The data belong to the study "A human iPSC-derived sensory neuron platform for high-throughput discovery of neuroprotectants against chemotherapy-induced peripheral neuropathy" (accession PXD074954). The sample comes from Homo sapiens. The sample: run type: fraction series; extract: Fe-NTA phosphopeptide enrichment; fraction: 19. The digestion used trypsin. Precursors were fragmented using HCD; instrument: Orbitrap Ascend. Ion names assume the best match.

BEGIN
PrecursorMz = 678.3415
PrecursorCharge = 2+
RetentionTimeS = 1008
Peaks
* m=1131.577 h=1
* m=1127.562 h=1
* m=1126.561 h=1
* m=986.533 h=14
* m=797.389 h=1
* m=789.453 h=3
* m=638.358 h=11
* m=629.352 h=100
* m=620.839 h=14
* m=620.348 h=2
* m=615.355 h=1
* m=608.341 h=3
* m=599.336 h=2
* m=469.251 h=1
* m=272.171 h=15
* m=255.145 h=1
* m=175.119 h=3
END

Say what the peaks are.
175.12 -> y1; 255.15 -> y2-NH3; 272.17 -> y2; 469.25 -> y4-H3PO4; 629.35 -> p-H3PO4²⁺; 789.45 -> b4; 797.39 -> y7-H3PO4; 986.53 -> b6-H3PO4

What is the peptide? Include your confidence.
* [TMTpro]-RAQEQS[Phospho]PR	99%

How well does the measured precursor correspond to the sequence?
Compared with the calculated m/z (678.3412), the error amounts to +0.4 ppm.

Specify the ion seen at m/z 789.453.
The ion b4 accounts for m/z 789.453: the first 4 residues (RAQE), charge 1+.

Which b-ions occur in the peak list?
b4.

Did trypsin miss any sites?
1 left uncut: after R1.